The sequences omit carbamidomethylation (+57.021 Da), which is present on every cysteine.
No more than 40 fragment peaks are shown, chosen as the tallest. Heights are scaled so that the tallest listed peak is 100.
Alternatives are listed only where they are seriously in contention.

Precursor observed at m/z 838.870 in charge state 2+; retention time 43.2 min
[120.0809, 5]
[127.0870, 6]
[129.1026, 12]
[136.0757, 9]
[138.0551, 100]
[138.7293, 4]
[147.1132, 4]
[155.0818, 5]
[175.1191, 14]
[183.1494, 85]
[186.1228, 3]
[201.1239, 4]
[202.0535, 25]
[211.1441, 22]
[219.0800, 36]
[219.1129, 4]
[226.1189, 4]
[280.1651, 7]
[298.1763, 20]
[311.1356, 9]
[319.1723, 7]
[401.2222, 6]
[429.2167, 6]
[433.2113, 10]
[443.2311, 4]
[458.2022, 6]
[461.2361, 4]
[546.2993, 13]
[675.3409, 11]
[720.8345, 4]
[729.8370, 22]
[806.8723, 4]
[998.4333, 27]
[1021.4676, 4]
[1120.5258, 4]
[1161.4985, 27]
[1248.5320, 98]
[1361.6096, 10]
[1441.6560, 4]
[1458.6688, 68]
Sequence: AM(ox)PISYCYEINGSR - 0.99
Intensity explained: 72%
Bond coverage: 10 of 13
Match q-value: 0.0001
Precursor neutral mass: 1675.725 Da
Order taken from the database: A1-M2, C7-Y8, G12-S13
Annotated peaks:
- y10, 1248.5320
- int PI-CO, 183.1494
- y12, 1458.6688
- b2, 219.0800
- y8, 998.4333
- y9, 1161.4985
- y12(2+), 729.8370
- int PI, 211.1441
- int PIS, 298.1763
- y1, 175.1191
- y5, 546.2993
- y6, 675.3409
- y11, 1361.6096
- y4, 433.2113
- Y immonium, 136.0757
- y3, 319.1723
- int PIS-H2O, 280.1651
- b4, 429.2167
- a4, 401.2222
- b2-CH4SO, 155.0818
- prec-CH4SO(2+), 806.8723
- y12-H2O(2+), 720.8345
- int IS, 201.1239
- int PISY, 461.2361

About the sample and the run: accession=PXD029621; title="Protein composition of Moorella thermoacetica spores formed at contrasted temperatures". The specimen is from Moorella thermoacetica ATCC 39073. Spores lysed by bead beating, proteins given a short SDS-PAGE migration and in-gel trypsin digestion; nanoLC C18 75-min gradient on a Q Exactive Plus, data-dependent HCD, label-free spectral counting. Sample conditions: strain: ATCC 39073; material: spores; treatment: sporulation at 55 °C; medium: meat liver agar; extract: total spore protein extract. The protease here was trypsin. Spectra were recorded on Exactive Plus using HCD fragmentation.